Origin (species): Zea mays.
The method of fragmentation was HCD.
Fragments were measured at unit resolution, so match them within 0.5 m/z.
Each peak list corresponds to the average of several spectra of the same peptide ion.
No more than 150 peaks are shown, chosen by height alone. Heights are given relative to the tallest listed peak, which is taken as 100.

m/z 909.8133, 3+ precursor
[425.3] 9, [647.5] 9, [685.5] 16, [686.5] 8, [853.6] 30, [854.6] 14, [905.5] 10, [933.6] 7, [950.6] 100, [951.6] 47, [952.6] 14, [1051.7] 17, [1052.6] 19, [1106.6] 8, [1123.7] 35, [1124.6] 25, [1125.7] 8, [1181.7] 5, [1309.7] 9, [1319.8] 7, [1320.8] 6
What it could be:
* PLHWLSGNFAPVVEETPPAPNLSVR	good, 90%
Modified residues: none | Monoisotopic mass: 2726.4180 Da | Cleavages seen: 10 of 24 | Residues the ladder does not order: P1-L5, S6-N8, P11-V12, P18-A19, P20-R25
Peak assignments: 685.5 y6, 853.6 y8, 950.6 y9, 1051.7 y10, 1309.7 y12, 647.5 b5, 905.5 b8, 1052.6 b9, 1123.7 b10, 1319.8 b12, 933.6 y9-17, 1181.7 y22-18^2, 1106.6 b10-17, 686.5 y6 iso1, 854.6 y8 iso1, 951.6 y9 iso1, 1124.6 b10 iso1, 1320.8 b12 iso1